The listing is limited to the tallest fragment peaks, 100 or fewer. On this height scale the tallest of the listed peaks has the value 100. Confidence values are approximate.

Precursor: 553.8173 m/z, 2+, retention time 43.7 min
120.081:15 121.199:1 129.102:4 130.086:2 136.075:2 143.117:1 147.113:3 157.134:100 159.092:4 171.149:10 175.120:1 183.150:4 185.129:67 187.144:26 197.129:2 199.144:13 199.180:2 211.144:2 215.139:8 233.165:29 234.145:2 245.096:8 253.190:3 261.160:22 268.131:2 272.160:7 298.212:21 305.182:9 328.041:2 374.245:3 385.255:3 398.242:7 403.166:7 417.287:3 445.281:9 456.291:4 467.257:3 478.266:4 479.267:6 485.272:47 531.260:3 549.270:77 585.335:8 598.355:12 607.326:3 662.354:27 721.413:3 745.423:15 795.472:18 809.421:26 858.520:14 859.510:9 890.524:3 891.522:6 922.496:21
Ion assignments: y1 +K = 147.11, y3 +SA = 305.18, y5 +PM(+15.99) = 549.27, y6 +L = 662.35, y7 +F = 809.42, b2 +AI = 185.13, b3 +L = 298.21, b4 +F = 445.28, y1-H2O = 129.10, y1-NH3 = 130.09, y5-CH4SO = 485.27, y5-H2O = 531.26, y6-CH4SO = 598.36, y7-CH4SO = 745.42, a2 = 157.13, a4 = 417.29, internal LP-CO = 183.15, internal LP = 211.14, internal LF-CO = 233.17, internal PM(+15.99) = 245.10, internal LF = 261.16, internal ILF = 374.25, internal PM(+15.99)SA = 403.17, F immonium = 120.08
Proposed sequence: AILFLPM(+15.99)SAK, 99%
Theoretical neutral mass: 1105.6206 Da | Mass error: -0.5 ppm | Matched intensity: 72% | Cleavages seen: 6 of 9 | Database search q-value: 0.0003 | Protein match: Fibroblast growth factor 2 (FGF2, P09038) | Position in protein: 278-287 | Taxon: Homo sapiens

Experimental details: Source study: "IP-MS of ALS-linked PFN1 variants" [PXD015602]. The sample comes from Homo sapiens. The sample: extract: immunoprecipitation of PFN1. The proteins had been digested by trypsin. Instrument: Q Exactive (fragmentation by HCD).